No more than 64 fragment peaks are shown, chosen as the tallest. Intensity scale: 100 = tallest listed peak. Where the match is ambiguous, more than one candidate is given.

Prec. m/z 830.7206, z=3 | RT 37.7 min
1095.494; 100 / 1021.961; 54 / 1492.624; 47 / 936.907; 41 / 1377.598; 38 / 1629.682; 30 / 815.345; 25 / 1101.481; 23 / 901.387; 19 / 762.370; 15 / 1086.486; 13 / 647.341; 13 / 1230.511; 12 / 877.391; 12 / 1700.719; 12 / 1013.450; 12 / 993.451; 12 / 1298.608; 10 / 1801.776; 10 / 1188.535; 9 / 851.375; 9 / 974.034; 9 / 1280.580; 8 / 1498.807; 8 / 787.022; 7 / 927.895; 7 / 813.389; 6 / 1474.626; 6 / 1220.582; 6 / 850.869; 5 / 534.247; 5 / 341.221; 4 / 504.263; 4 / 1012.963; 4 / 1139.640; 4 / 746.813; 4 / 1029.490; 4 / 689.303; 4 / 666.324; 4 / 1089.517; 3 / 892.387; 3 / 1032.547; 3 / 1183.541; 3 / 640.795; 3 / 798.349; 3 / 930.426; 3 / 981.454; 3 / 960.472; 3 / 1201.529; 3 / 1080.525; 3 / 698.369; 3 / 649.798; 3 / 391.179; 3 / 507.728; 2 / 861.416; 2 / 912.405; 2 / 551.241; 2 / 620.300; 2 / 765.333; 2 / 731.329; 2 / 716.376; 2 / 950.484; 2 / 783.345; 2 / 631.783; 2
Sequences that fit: no peptide assigned
Some peaks fit a peptide that may have been co-isolated: IWFGIATAHDFESHDDITEER [z=3] - b4 504.26, y7 877.39, y9 1101.48, y11 1377.60, y12 1492.62, y13 1629.68, y14 1700.72

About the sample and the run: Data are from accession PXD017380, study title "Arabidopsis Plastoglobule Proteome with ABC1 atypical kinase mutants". Taxon: Arabidopsis thaliana. The sample: strain: Col-0; time: 2.5 weeks growth; medium: soil, 16 hour photoperiod. Proteins were subjected to digestion with trypsin. The measurements were made on Q Exactive.